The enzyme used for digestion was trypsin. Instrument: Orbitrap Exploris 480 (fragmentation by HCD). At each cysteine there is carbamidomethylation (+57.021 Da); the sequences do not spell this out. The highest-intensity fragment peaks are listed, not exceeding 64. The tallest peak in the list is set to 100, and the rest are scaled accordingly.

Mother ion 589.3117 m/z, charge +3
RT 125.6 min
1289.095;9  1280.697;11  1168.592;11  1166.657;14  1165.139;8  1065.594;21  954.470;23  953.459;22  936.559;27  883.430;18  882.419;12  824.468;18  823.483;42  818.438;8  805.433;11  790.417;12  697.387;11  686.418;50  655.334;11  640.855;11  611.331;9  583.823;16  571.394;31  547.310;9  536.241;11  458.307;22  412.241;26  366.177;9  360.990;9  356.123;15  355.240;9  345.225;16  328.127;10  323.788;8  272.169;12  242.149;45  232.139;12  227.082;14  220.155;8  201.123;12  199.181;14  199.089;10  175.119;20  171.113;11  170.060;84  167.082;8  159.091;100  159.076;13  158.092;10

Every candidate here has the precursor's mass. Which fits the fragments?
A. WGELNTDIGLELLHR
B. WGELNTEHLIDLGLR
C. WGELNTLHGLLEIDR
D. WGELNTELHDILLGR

Candidate D, WGELNTELHDILLGR. A count of matched b and y ions gives 8 for A, 12 for B, 8 for C and 16 for D.

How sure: 99%
Ion assignments: y1-NH3 at 158.092; imm(W) at 159.091; internal-LG at 171.113; y1 at 175.119; y2 at 232.139; y3 at 345.225; internal-LHD at 366.177; y7 2+ at 412.241; y4 at 458.307; y5 at 571.394; y10 2+ at 583.823; y11 2+ at 640.855; y6 at 686.418; y12 2+ at 697.387; y14 2+ at 790.417; y7 at 823.483; y8 at 936.559; y9 at 1065.594; y10 at 1166.657; y11 at 1280.697